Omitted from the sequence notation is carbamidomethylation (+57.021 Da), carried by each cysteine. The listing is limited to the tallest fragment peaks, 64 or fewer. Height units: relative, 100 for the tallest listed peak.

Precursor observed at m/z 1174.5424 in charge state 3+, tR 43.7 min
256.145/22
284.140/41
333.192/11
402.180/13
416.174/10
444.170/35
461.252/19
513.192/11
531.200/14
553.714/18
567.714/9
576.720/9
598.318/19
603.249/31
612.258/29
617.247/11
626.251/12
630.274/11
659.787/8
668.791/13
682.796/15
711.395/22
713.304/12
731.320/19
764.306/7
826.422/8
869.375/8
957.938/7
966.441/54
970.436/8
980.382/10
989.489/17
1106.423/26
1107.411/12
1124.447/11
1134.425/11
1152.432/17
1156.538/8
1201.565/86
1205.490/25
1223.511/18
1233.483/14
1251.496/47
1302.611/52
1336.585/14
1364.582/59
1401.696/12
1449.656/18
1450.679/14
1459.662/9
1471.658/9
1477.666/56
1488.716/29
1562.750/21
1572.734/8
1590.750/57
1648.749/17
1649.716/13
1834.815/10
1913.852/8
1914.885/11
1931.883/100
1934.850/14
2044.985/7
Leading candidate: TYHTCTTDGS[Formyl]VLLIPWCSVTPDYDLHGAWK (prob. 80%); or TYHTCTT[Formyl]DGSVLLIPWCSVTPDYDLHGAWK (prob. 5%)
Protein match: Fibronectin type-II domain-containing protein (LOC100070087, A0A3Q2HNU3); Observed mass: 3520.605 Da
Peak assignments, taking the likeliest candidate: 1931.883 = y16; 1201.565 = y10; 1364.582 = b12; 1590.750 = b14; 1477.666 = b13; 966.441 = y16++; 1302.611 = y11; 1251.496 = b11; 284.140 = int. PW; 444.170 = int. PWC; 1488.716 = y13; 711.395 = y6; 256.145 = int. PW-CO; 1562.750 = a14; 731.320 = int. PWCSVT; 461.252 = y4; 598.318 = y5; 1223.511 = a11; 1152.432 = b10; 1648.749 = y14; 989.489 = y8; 682.796 = b12++; 1336.585 = a12; 531.200 = int. PWCS; 1233.483 = b11-H2O; 402.180 = b3; 626.251 = b11++; 1401.696 = y12; 1134.425 = b10-H2O; 617.247 = b11-H2O++; 630.274 = int. PWCSV; 333.192 = y2; 980.382 = b8; 1834.815 = y15; 576.720 = b10++; 567.714 = b10-H2O++; 1459.662 = b13-H2O; 826.422 = y7; 1913.852 = y16-H2O; 1572.734 = b14-H2O; 2044.985 = y17; 764.306 = b6; 957.938 = y16-NH3++

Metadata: The sample derives from Equus caballus. Sample details: material: seminal plasma. Proteins were digested with trypsin. Fragmentation by HCD; spectra measured on Q Exactive HF.